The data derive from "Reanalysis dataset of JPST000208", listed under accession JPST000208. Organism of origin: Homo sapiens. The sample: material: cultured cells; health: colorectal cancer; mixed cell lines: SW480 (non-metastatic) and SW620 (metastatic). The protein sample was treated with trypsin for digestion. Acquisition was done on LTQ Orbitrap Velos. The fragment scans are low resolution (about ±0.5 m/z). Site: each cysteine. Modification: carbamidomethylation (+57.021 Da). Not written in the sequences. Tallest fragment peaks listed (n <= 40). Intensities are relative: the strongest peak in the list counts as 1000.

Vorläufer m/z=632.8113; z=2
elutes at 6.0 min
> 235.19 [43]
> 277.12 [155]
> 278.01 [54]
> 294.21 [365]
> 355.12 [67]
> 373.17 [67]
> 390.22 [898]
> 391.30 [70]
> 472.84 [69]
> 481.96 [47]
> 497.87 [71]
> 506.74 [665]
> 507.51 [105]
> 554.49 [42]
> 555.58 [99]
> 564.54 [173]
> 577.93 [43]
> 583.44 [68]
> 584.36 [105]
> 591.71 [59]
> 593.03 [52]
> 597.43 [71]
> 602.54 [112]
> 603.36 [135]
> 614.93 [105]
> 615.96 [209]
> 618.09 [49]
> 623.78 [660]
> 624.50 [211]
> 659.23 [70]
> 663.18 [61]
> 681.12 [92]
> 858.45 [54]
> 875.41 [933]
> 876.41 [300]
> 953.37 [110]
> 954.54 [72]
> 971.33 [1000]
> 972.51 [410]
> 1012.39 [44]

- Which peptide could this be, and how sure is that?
  HRPSAGGPDSAGR (confidence 0.99)

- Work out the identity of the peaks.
  390.22: y4+, 602.54: y6+, 659.23: y7+, 971.33: y11+, 564.54: y12++, 294.21: b2+, 663.18: b7+, 875.41: b9+, 584.36: y6-H2O+, 953.37: y11-H2O+, 555.58: y12-H2O++, 277.12: b2-NH3+, 858.45: b9-NH3+, 623.78: precursor-H2O++, 876.41: b9+ M+1, 972.51: y11+ M+1

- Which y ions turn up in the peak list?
  y4, y6, y7, y11 and y12.

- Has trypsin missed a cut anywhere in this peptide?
  No, none.